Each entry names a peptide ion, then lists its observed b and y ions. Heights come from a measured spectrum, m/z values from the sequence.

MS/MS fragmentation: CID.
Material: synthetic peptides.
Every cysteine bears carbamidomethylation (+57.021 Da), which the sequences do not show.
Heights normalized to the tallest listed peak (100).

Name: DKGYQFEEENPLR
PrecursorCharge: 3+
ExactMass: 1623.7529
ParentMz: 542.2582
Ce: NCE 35
productMz: [175.119, 193.132, 232.611, 244.129, 250.153, 288.203, 296.640, 301.151, 314.674, 370.174, 379.196, 385.256, 434.695, 443.717, 464.214, 499.217, 499.299, 563.738, 581.280, 592.273, 620.759, 628.341, 669.286, 691.323, 725.828, 739.341, 755.370, 757.384, 868.384, 886.427, 997.426, 1033.495, 1126.469, 1161.553, 1240.512]
y: [9, 4, 1, 7, 5, 7, 4, 2, 5, 12, 1, 65, 33, 9, 19, 100, 100, 41, 14, 38, 40, 45, 7, 19, 17, 31, 4, 54, 21, 12, 8, 2, 3, 1, 1]
assignment: ["y1", "y3(2+)", "b4(2+)", "b2", "y4(2+)", "y2", "b5(2+)", "b3", "y5(2+)", "b6(2+)", "y6(2+)", "y3", "b7(2+)", "y7(2+)", "b4", "b8(2+)", "y4", "b9(2+)", "y9(2+)", "b5", "b10(2+)", "y5", "b11(2+)", "y11(2+)", "b12(2+)", "b6", "y12(2+)", "y6", "b7", "y7", "b8", "y8", "b9", "y9", "b10"]

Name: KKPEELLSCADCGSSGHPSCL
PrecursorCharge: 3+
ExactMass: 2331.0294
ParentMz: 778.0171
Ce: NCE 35
productMz: [242.150, 257.197, 292.133, 307.142, 335.652, 354.250, 363.213, 379.165, 379.169, 419.755, 422.685, 451.195, 463.271, 476.217, 483.293, 531.211, 543.287, 578.805, 588.724, 612.335, 613.276, 624.243, 636.319, 670.298, 704.258, 716.334, 725.419, 744.845, 747.774, 757.330, 788.361, 804.316, 831.877, 838.503, 844.362, 860.387, 860.858, 901.383, 925.379, 925.535, 928.917, 977.443, 989.901, 1020.959, 1038.427, 1061.414, 1085.566, 1100.975, 1102.474, 1156.603, 1176.441, 1247.478, 1271.630, 1407.509, 1431.661, 1488.682, 1494.541, 1607.625, 1719.768, 1720.709]
y: [1, 1, 7, 1, 1, 1, 1, 3, 3, 3, 1, 2, 3, 37, 4, 8, 8, 14, 4, 6, 8, 4, 57, 25, 17, 46, 23, 31, 24, 35, 4, 6, 17, 26, 19, 7, 7, 48, 13, 13, 100, 5, 2, 15, 23, 37, 7, 11, 12, 8, 26, 10, 8, 3, 1, 1, 4, 1, 1, 1]
assignment: ["b4(2+)", "b2", "y2", "y5(2+)", "y6(2+)", "b3", "b6(2+)", "y3", "y7(2+)", "b7(2+)", "y8(2+)", "y9(2+)", "b8(2+)", "y4", "b4", "y10(2+)", "b9(2+)", "b10(2+)", "y11(2+)", "b5", "y5", "y12(2+)", "b11(2+)", "y6", "y13(2+)", "b12(2+)", "b6", "b13(2+)", "y14(2+)", "y7", "b14(2+)", "y15(2+)", "b15(2+)", "b7", "y8", "b16(2+)", "y16(2+)", "y9", "y17(2+)", "b8", "b17(2+)", "b18(2+)", "y18(2+)", "b19(2+)", "y19(2+)", "y10", "b9", "b20(2+)", "y20(2+)", "b10", "y11", "y12", "b11", "y13", "b12", "b13", "y14", "y15", "b16", "y16"]

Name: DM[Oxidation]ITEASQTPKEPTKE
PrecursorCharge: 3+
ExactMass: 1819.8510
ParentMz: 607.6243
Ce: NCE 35
productMz: [237.632, 263.070, 276.155, 302.153, 366.200, 376.154, 377.203, 414.727, 465.251, 474.256, 477.201, 529.280, 572.796, 608.314, 672.836, 674.308, 677.281, 723.360, 731.393, 764.313, 773.359, 779.902, 828.446, 837.406, 853.419, 892.372, 929.494, 993.419, 1057.552, 1090.472, 1144.584, 1215.622, 1347.610]
y: [1, 17, 1, 1, 1, 10, 2, 2, 3, 3, 8, 3, 10, 1, 25, 1, 1, 100, 1, 1, 1, 94, 5, 3, 1, 1, 1, 1, 1, 1, 1, 1, 1]
assignment: ["y4(2+)", "b2", "y2", "y5(2+)", "y6(2+)", "b3", "y3", "y7(2+)", "y8(2+)", "y4", "b4", "y9(2+)", "y10(2+)", "y11(2+)", "y12(2+)", "b12(2+)", "b6", "y13(2+)", "y6", "b7", "b14(2+)", "y14(2+)", "y7", "b15(2+)", "y15(2+)", "b8", "y8", "b9", "y9", "b10", "y10", "y11", "b12"]

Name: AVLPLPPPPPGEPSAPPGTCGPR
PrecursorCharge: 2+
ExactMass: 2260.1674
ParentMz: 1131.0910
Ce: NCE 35
productMz: [381.250, 489.224, 494.334, 591.386, 613.285, 641.796, 647.293, 688.439, 738.849, 744.346, 785.492, 787.375, 835.901, 841.398, 882.545, 884.428, 912.436, 989.496, 1095.572, 1096.520, 1165.662, 1225.563, 1262.714, 1282.584, 1349.746, 1379.637, 1420.783, 1476.690, 1573.743, 1614.889, 1670.796, 1671.911, 1767.848, 1932.989]
y: [1, 1, 1, 1, 1, 1, 1, 1, 1, 1, 1, 20, 3, 7, 1, 100, 1, 23, 1, 5, 2, 1, 1, 1, 1, 1, 4, 1, 3, 1, 4, 4, 11, 1]
assignment: ["b4", "y4", "b5", "b6", "y12(2+)", "y13(2+)", "y6", "b7", "y15(2+)", "y7", "b8", "y16(2+)", "y17(2+)", "y8", "b9", "y18(2+)", "y9", "y20(2+)", "y22(2+)", "y11", "b12", "y12", "b13", "y13", "b14", "y14", "b15", "y15", "y16", "b17", "y17", "b18", "y18", "b20"]

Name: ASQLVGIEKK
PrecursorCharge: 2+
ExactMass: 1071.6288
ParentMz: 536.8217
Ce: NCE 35
productMz: [159.076, 275.208, 287.135, 337.216, 393.758, 400.219, 404.250, 457.787, 499.287, 501.303, 517.334, 556.309, 574.356, 669.393, 673.424, 786.508, 798.436, 914.567, 926.531, 1001.599]
y: [1, 35, 18, 1, 1, 32, 12, 20, 21, 40, 9, 11, 100, 10, 70, 47, 21, 8, 3, 1]
assignment: ["b2", "y2", "b3", "y6(2+)", "y7(2+)", "b4", "y3", "y8(2+)", "b5", "y9(2+)", "y4", "b6", "y5", "b7", "y6", "y7", "b8", "y8", "b9", "y9"]

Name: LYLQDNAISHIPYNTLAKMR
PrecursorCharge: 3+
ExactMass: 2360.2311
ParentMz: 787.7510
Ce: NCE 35
productMz: [253.149, 277.155, 306.159, 360.215, 390.239, 417.237, 434.254, 505.292, 518.297, 547.295, 578.293, 603.837, 618.376, 633.324, 672.366, 683.362, 715.882, 719.423, 747.367, 764.893, 772.424, 818.404, 833.466, 864.964, 872.439, 922.478, 931.488, 964.499, 986.507, 996.530, 1018.520, 1028.547, 1043.049, 1093.582, 1124.581, 1155.579, 1206.666, 1268.663, 1343.725, 1365.716, 1430.757, 1528.779]
y: [1, 10, 2, 2, 6, 3, 4, 9, 7, 23, 6, 10, 14, 7, 8, 9, 20, 7, 9, 13, 25, 4, 6, 31, 6, 45, 5, 5, 51, 4, 23, 4, 100, 24, 8, 3, 4, 7, 1, 2, 6, 1]
assignment: ["y4(2+)", "b2", "y2", "y6(2+)", "b3", "y7(2+)", "y3", "y4", "b4", "y9(2+)", "b10(2+)", "y10(2+)", "y5", "b5", "y11(2+)", "b12(2+)", "y12(2+)", "y6", "b6", "b13(2+)", "y13(2+)", "b7", "y7", "y15(2+)", "b15(2+)", "y16(2+)", "b8", "b17(2+)", "y17(2+)", "y8", "b9", "b18(2+)", "y18(2+)", "y9", "y19(2+)", "b10", "y10", "b11", "y11", "b12", "y12", "b13"]

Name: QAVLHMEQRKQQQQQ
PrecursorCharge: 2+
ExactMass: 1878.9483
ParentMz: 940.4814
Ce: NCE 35
productMz: [275.135, 299.171, 405.202, 412.255, 531.252, 547.282, 549.314, 659.311, 666.328, 675.359, 680.355, 734.857, 739.388, 787.406, 791.399, 803.418, 809.397, 840.934, 867.447, 876.452, 943.507]
y: [2, 4, 2, 2, 6, 1, 12, 15, 10, 4, 6, 60, 16, 27, 57, 23, 14, 38, 100, 44, 3]
assignment: ["y2", "b3", "b7(2+)", "b4", "y4", "b9(2+)", "b5", "y5", "y10(2+)", "b11(2+)", "b6", "y11(2+)", "b12(2+)", "y6", "y12(2+)", "b13(2+)", "b7", "y13(2+)", "b14(2+)", "y14(2+)", "y7"]

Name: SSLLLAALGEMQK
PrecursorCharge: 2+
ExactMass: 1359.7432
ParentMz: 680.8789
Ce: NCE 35
productMz: [275.171, 288.155, 353.184, 401.239, 406.212, 424.221, 514.324, 535.254, 537.305, 585.361, 592.276, 637.363, 656.398, 705.360, 769.482, 776.397, 826.503, 847.434, 955.546, 960.518, 1073.602, 1086.586, 1186.686, 1214.645, 1273.718]
y: [5, 4, 1, 8, 18, 1, 17, 46, 4, 24, 100, 3, 27, 26, 66, 24, 37, 34, 21, 18, 4, 25, 2, 28, 1]
assignment: ["y2", "b3", "y6(2+)", "b4", "y3", "y8(2+)", "b5", "y4", "y10(2+)", "b6", "y5", "y12(2+)", "b7", "y6", "b8", "y7", "b9", "y8", "b10", "y9", "y10", "b11", "y11", "b12", "y12"]